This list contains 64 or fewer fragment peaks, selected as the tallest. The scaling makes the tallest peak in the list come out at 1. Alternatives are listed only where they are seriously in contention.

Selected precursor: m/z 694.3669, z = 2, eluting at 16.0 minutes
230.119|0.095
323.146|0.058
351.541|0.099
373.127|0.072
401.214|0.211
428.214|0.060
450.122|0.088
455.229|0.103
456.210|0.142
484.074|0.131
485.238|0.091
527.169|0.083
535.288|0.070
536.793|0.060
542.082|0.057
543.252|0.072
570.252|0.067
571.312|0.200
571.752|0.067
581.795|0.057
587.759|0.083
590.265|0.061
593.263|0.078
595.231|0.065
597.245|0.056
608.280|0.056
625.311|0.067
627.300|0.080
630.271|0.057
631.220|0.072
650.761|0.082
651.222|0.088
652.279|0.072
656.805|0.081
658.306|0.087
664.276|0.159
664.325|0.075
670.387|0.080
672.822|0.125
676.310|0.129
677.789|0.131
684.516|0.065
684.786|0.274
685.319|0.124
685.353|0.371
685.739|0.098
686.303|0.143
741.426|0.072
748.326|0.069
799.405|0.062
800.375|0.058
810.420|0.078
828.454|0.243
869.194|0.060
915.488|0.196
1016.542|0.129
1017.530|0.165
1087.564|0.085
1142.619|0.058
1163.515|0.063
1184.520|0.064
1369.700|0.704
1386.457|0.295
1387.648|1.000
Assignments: 685.353 [precursor-H2O++], 828.454 [y(8)+], 401.214 [y(3)+], 571.312 [y(5)+], 915.488 [y(9)+], 456.210 [b(5)-NH3+], 1016.542 [y(10)+], 455.229 [b(5)-H2O+], 1087.564 [y(11)+], 670.387 [y(6)+], 741.426 [y(7)+], 535.288 [y(11)-H2O++], 799.405 [b(9)-H2O+], 800.375 [b(9)-NH3+], 630.271 [b(7)-NH3+]
ID: QTAATSSAVVAPER [very strong, 99%]
Mods: none | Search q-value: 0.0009 | Protein: Large ribosomal subunit protein uL15c (RPL15, P25873) | Position in protein: 67-80 | Organism: Arabidopsis thaliana | Cleavage: one end was not made by the enzyme | Order not shown by the fragments: Q1-A3, V10-A11, P12-R14

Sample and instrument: Sample source (organism): Arabidopsis thaliana. Experimental condition: material: flower buds; treatment: pull-down with RFP-Trap; extract: formaldehyde cross-linked RFP-Trap immunoprecipitate. Proteins were proteolysed with trypsin. Measurements were performed with timsTOF Pro 2 as the instrument.